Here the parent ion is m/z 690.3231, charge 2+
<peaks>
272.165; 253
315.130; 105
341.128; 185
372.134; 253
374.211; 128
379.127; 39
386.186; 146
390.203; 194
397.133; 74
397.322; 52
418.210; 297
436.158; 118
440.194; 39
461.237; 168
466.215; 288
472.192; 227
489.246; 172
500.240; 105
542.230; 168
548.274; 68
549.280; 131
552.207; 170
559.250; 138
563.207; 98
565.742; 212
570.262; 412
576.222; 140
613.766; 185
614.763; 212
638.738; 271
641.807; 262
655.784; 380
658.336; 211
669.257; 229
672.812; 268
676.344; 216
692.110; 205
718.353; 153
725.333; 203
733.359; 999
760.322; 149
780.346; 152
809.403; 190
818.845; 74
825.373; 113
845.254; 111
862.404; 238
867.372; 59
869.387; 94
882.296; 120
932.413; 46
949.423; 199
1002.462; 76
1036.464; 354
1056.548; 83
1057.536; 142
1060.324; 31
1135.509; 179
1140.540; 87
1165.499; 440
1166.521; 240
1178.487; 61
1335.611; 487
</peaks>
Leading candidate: TIESSEGQSASQR (confidence 99%)
Mods: none
Formula: C53H90N18O25
Monoisotopic mass: 1378.6325 Da
Error: -0.6 ppm
Bonds covered: 8 of 12
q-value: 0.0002
Protein match: Cilia and flagella associated protein 46 (Cfap46, E9Q2C0)
Residues: 2522-2534
Measured neutral mass: 1378.632 Da
Fragment annotation: 733.359 [y7+], 1165.499 [y11+], 1036.464 [y10+], 466.215 [y9-H2O++], 862.404 [y8+], 676.344 [y6+], 658.336 [y6-H2O+], 949.423 [y9+], 390.203 [y3+], 500.240 [b5-H2O+], 315.130 [internal-EGQ], 548.274 [y5+], 932.413 [y9-NH3+]

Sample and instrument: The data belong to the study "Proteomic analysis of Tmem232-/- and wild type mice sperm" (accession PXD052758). Sample species: Mus musculus. Sample details: material: sperm from caudal epididymis; time: 8 weeks old; multiplexed genotypes: Tmem232 knockout and wild type. The protease here was trypsin. Source instrument: timsTOF Pro. Fragment peaks have been charge-reduced to 1+ wherever their charge could be determined.